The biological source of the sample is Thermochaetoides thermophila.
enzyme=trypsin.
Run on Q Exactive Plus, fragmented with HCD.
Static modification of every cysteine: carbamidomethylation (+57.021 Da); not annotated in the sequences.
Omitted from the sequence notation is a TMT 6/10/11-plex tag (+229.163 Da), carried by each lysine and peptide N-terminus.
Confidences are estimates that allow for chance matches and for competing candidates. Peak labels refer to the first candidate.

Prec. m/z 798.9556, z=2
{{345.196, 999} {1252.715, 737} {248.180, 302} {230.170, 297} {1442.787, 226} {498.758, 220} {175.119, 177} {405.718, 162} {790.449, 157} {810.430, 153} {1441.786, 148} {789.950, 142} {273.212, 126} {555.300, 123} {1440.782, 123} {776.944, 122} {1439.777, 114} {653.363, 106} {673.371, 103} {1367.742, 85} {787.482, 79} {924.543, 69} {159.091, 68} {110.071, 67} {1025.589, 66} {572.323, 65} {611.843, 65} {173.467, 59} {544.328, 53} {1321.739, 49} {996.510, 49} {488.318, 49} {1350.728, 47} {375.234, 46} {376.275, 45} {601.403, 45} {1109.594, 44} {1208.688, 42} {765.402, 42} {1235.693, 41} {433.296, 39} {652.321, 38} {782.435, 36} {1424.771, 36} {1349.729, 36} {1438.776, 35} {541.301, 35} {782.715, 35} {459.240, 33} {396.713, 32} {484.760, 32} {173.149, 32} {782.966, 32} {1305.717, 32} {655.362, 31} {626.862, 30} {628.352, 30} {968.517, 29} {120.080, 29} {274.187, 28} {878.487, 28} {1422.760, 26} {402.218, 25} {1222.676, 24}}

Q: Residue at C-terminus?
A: R = arginine.

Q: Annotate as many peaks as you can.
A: 175.119 is y1 +R, 274.187 is y2 +V, 375.234 is y3 +T, 488.318 is y4 +L, 601.403 is y5 +I, 787.482 is y6 +W, 924.543 is y7 +H, 1025.589 is y8 +T, 1252.715 is y11 +GGI, 626.862 is y11++, 345.196 is b1 +N(deam), 402.218 is b2 +G, 459.240 is b3 +G, 572.323 is b4 +I, 673.371 is b5 +T, 810.430 is b6 +H, 405.718 is b6++, 996.510 is b7 +W, 498.758 is b7++, 1109.594 is b8 +I, 555.300 is b8++, 1222.676 is b9 +L, 611.843 is b9++, 1235.693 is y11-NH3, 655.362 is b5-H2O, 396.713 is b6-H2O++, 1305.717 is b10-H2O, 653.363 is b10-H2O++, 544.328 is a4, 782.435 is a6, 968.517 is a7, 789.950 is prec-H2O++, 790.449 is prec-NH3++, 110.071 is immonium H, 159.091 is immonium W, 230.170 is intact tag

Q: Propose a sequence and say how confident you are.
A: N(deam)GGITHWILTVR
Confidence: very strong